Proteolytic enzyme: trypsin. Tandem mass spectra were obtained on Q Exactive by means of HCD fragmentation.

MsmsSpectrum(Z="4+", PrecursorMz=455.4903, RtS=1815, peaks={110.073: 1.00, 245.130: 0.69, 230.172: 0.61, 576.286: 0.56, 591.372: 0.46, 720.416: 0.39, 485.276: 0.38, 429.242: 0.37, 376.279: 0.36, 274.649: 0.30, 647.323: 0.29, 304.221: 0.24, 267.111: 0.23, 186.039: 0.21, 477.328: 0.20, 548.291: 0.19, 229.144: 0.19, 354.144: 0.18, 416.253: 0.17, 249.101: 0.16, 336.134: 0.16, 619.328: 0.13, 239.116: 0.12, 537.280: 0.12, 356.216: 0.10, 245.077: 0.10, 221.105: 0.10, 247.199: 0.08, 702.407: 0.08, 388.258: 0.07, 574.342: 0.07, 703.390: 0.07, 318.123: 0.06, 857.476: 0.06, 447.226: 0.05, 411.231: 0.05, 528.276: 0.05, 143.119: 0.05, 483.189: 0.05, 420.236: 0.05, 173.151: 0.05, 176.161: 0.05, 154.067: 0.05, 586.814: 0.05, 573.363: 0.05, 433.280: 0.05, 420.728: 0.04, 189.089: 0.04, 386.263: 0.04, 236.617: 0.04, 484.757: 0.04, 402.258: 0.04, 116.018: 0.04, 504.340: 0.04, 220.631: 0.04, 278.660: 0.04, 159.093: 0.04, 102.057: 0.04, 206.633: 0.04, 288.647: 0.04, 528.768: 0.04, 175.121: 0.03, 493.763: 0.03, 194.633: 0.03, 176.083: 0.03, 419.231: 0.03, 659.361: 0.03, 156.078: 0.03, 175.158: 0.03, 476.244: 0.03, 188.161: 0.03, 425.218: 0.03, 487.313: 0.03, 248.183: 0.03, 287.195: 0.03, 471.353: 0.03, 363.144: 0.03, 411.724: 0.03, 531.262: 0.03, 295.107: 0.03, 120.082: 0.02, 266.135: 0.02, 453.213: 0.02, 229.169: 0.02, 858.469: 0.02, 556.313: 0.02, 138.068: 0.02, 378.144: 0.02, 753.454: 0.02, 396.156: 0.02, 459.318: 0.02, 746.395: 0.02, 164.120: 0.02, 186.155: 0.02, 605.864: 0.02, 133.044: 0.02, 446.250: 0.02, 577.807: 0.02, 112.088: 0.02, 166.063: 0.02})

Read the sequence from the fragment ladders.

Precursor at m/z 455.4903 and 4+, hence neutral mass 1817.932 Da.

y series, read from the C-terminus, starting from water plus a proton (19.018):
y1 376.279: +357.261 = K(+229.16)
y2 477.328: +101.049 = T
y3 591.372: +114.044 = N
y4 720.416: +129.044 = E
y5 857.476: +137.060 = H
Beyond the last y ion, up to the whole peptide (MH+): 961.46 = a gap, left open

Reading from the N-terminal end, the b series starts at a proton (1.007):
b1 416.253: +415.246 = W with the terminal +229.16
b2 576.286: +160.033 = C(+57.02)
b3 647.323: +71.037 = A
b4 746.395: +99.072 = V

b 746.395 plus y 857.476 differs from the neutral mass plus two protons by 216.08 = a gap (could be D + T, or E + S, in either order)

The steps fix [+229.1629]-WC[+57.0215]AV<gap 216.08>HENTK[+229.1629], where a mass stands for residues that they leave open.

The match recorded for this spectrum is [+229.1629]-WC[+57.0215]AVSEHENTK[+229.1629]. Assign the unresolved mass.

SE accounts for the 216.08 gap (calc. 216.075).
The peptide's calculated mass is 1817.914 Da.

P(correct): 0.99
Explained peaks: 102.057 is immonium E, 110.073 is immonium H, 133.044 is immonium C(cam), 159.093 is immonium W, 230.172 is whole tag, 239.116 is int EH-CO, 249.101 is int EH-H2O, 267.111 is int EH, 336.134 is int SEH-H2O, 354.144 is int SEH, 376.279 is y(1), 378.144 is int EHE-H2O, 388.258 is a(1), 396.156 is int EHE, 416.253 is b(1), 420.236 is y(5)-H2O^2, 420.728 is y(5)-NH3^2, 429.242 is y(5)^2, 453.213 is int VSEH, 459.318 is y(2)-H2O, 477.328 is y(2), 483.189 is int SEHE, 484.757 is y(6)-H2O^2, 493.763 is y(6)^2, 528.276 is y(7)-H2O^2, 528.768 is y(7)-NH3^2, 537.280 is y(7)^2, 548.291 is a(2), 573.363 is y(3)-H2O, 574.342 is y(3)-NH3, 576.286 is b(2), 577.807 is y(8)-H2O^2, 586.814 is y(8)^2, 591.372 is y(3), 619.328 is a(3), 647.323 is b(3), 702.407 is y(4)-H2O, 703.390 is y(4)-NH3, 720.416 is y(4), 746.395 is b(4), 857.476 is y(5)